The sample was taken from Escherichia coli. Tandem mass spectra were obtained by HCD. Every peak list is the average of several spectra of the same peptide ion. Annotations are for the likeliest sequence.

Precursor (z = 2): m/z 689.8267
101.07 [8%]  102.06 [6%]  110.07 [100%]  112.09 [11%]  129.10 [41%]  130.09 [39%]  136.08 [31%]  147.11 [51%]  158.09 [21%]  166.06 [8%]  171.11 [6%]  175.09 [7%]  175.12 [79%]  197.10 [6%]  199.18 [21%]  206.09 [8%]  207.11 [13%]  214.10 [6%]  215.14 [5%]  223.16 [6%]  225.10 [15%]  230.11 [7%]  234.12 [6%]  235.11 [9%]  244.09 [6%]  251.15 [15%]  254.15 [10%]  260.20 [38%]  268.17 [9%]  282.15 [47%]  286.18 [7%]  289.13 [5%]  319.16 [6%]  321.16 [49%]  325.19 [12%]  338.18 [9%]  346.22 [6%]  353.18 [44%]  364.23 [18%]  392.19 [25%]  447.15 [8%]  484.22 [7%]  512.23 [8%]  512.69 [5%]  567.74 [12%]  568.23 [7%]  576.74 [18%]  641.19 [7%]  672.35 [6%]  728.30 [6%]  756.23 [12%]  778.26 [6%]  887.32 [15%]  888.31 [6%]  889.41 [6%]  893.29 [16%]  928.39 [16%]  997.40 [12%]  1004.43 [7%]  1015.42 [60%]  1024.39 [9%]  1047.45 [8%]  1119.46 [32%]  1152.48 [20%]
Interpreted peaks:
* 102.06 = imm E
* 110.07 = imm H
* 129.10 = y1-18
* 130.09 = y1-17
* 147.11 = y1
* 197.10 = int. HS-28
* 199.18 = a2
* 223.16 = int. LH-28
* 225.10 = int. HS
* 251.15 = int. LH
* 260.20 = y2
* 338.18 = int. LHS
* 346.22 = b3-18
* 364.23 = b3
* 567.74 = y10-18^2
* 568.23 = y10-17^2
* 576.74 = y10^2
* 728.30 = y6
* 889.41 = b8
* 928.39 = y8
* 997.40 = y9-18
* 1004.43 = b9
* 1015.42 = y9
* 1119.46 = b10
* 1152.48 = y10
Best candidate: ILHSAETDDDLK, carrying a sodium ion in place of a proton (+21.982 Da) at an undetermined site, 99%
Source protein: Glutamate synthase [NADPH] large chain (gltB, P09831) | Protein positions: 406-417 | Species: Escherichia coli